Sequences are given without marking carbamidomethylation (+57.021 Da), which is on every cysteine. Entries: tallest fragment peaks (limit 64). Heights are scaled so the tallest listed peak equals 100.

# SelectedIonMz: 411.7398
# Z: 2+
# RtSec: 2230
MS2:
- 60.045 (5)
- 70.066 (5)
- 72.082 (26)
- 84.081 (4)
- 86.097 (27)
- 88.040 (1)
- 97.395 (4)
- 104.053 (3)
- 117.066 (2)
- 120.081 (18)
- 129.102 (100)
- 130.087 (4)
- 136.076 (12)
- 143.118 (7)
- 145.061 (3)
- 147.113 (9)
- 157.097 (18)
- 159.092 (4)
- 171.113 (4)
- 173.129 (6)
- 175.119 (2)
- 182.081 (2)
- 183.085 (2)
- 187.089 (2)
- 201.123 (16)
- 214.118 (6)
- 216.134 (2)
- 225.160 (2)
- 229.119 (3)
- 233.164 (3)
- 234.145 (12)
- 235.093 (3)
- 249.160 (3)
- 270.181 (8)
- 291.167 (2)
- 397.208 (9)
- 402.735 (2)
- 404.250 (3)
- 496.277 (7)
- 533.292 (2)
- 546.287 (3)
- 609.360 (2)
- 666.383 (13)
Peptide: GVGLVYSK
Conf.: secure, 99%
Other candidates: none found
Chemical formula: C38H63N9O11
Precursor error: +0.4 ppm
Share of listed intensity explained: 74%
Bonds covered: 6 of 7
Residues whose order the peaks leave open: G1-V2
Peak identities: y1 +K 147.113, y2 +S 234.145, y3 +Y 397.208, y4 +V 496.277, y5 +L 609.360, y6 +G 666.383, b2 +GV 157.097, b3 +G 214.118, y1-NH3 130.087, y2-H2O 216.134, a2 129.102, precursor-H2O(2+) 402.735, internal GL-CO 143.118, internal GL 171.113, internal VGL 270.181, imm S 60.045, imm V 72.082, imm K-NH3 84.081, imm L/I 86.097, imm Y 136.076

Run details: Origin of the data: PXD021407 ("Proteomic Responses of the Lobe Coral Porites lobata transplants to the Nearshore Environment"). Organism of origin: Porites lobata. Experimental condition: material: coral fragment; extract: host S9 post-mitochondrial protein fraction, tryptic digest. Proteolysis was carried out with trypsin. MS/MS on Q Exactive, fragmentation by HCD.